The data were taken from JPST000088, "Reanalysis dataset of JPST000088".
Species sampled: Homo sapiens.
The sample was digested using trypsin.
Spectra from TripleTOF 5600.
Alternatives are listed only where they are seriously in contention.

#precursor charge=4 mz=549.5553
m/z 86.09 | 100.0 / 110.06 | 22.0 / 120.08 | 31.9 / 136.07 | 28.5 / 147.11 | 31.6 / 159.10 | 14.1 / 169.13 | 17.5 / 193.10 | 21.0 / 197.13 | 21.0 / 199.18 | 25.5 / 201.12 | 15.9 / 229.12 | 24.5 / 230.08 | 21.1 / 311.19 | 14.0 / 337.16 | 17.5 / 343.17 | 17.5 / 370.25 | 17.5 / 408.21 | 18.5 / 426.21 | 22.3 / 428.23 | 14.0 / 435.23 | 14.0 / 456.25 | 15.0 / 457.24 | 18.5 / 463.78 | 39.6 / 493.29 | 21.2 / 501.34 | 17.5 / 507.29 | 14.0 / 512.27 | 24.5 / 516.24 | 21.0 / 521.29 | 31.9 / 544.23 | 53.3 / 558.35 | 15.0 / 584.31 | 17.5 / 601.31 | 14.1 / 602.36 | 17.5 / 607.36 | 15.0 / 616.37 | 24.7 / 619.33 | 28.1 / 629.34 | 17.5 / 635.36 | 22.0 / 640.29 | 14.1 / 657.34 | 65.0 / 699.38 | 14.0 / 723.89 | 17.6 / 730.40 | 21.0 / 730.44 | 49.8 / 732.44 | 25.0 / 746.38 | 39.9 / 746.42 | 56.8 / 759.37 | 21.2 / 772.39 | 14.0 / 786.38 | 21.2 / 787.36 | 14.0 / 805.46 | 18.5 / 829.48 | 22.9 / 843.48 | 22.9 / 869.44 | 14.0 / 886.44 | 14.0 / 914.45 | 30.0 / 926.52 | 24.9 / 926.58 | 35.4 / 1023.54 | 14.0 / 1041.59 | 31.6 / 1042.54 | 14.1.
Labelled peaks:
86.09	immonium L/I
147.11	y1
463.78	y8^2+
493.29	a5
501.34	y4
512.27	b11-H2O^2+
521.29	b5
601.31	b6-NH3
616.37	y5
619.33	y11-H2O^2+
730.40	y6
746.38	b8
829.48	y7
926.52	y8
1023.54	b11-H2O
Assignment: LAQAHPAGPPTLDPVNDLQLK
Certainty: 0.90
Also possible: none in contention
Modified residues: none | Molecular formula: C98H159N27O30 | Calculated mass: 2194.1746 Da | Precursor mass error: +8.0 ppm | Matched intensity: 29% | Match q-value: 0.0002 | Protein's organism: Homo sapiens | Order not shown by the fragments: L1-H5, P6-G8, P9-D13, L18-L20